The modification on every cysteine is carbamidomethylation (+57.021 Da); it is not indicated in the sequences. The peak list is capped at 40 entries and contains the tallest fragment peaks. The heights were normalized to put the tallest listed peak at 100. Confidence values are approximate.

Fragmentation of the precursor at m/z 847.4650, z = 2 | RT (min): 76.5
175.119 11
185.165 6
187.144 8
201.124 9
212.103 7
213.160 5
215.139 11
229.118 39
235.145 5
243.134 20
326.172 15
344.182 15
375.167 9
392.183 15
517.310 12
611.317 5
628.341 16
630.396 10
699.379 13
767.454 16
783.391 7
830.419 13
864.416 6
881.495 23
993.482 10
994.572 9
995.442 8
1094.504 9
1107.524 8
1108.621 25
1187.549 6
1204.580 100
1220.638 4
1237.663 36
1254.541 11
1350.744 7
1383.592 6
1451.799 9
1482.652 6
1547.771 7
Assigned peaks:
175.119  y1
215.139  a2
243.134  b2
326.172  b3-H2O
344.182  b3
517.310  y4
630.396  y5
767.454  y6
881.495  y7
994.572  y8
1108.621  y9
1220.638  y10-NH3
1237.663  y10
1350.744  y11
1451.799  y12
Likeliest peptide: IETIENLNHLTQLR (prob. 99%)
Formula: C73H124N22O24; Monoisotopic mass: 1692.9159 Da; Mass error: -0.3 ppm; Cleavages seen: 10 of 13; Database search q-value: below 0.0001; Measured neutral mass: 1692.915 Da
Apparently also in the isolation window: VEYVPNYMAPEVQR, 2+, precursor 847.91. Ions: b2 229.118, b3 392.183, y5 628.341, y6 699.379, y7 830.419, y8 993.482, y9 1107.524, y10 1204.580

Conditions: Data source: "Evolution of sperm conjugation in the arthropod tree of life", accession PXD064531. The sample was digested using trypsin. The measurements were made on Orbitrap Fusion Lumos.